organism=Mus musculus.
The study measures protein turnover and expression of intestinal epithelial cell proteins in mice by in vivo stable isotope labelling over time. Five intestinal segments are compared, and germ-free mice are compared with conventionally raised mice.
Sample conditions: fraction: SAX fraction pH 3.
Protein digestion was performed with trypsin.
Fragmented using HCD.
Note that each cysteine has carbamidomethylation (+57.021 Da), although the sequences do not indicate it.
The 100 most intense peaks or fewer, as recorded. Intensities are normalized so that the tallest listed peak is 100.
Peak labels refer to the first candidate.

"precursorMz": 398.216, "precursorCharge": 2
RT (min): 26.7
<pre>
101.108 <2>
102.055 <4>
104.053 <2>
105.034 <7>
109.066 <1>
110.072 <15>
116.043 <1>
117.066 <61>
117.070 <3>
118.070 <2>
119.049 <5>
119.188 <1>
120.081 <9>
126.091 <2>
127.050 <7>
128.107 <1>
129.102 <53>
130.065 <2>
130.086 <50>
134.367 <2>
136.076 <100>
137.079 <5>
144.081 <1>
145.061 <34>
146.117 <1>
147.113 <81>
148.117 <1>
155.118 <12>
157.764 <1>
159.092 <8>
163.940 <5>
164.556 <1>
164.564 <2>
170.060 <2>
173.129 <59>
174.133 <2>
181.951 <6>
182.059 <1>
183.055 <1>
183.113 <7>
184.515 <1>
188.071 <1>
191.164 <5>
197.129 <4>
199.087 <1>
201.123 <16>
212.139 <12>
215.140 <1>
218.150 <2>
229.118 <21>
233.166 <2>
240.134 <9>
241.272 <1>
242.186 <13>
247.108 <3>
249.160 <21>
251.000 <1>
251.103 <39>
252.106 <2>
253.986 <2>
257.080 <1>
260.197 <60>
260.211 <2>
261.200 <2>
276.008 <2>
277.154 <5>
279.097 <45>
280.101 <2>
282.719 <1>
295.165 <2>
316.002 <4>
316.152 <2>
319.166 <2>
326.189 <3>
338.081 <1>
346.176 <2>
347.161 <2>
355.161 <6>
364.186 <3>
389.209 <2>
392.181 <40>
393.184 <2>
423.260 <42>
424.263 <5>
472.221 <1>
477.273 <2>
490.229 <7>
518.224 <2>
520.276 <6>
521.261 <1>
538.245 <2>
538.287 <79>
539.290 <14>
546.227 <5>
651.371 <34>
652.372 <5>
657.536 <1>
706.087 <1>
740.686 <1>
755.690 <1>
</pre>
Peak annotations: 147.113: y1; 260.197: y2; 423.260: y3; 538.287: y4; 651.371: y5; 326.189: y5++; 145.061: b2; 129.102: y1-H2O; 130.086: y1-NH3; 242.186: y2-H2O; 520.276: y4-H2O; 521.261: y4-NH3; 127.050: b2-H2O; 240.134: b3-H2O; 355.161: b4-H2O; 518.224: b5-H2O; 117.066: a2; 389.209: precursor-H2O++; 173.129: int. SL-CO; 183.113: int. SL-H2O; 201.123: int. SL; 229.118: int. LD; 249.160: int. YL-CO; 251.103: int. DY-CO; 277.154: int. YL; 279.097: int. DY; 316.152: int. SLD; 392.181: int. LDY; 101.108: imm. K; 136.076: imm. Y; 118.070: a2 13C; 137.079: imm. Y 13C; 148.117: y1 13C; 174.133: int. SL-CO 13C; 252.106: int. DY-CO 13C; 261.200: y2 13C; 280.101: int. DY 13C; 393.184: int. LDY 13C; 424.263: y3 13C; 539.290: y4 13C; 652.372: y5 13C
Proposed peptides:
* GSLDYLK (prob. 99%)
PTMs: none
Monoisotopic mass: 794.4174 Da
Bond coverage: 5 of 6
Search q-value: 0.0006
Residues the ladder does not order: G1-S2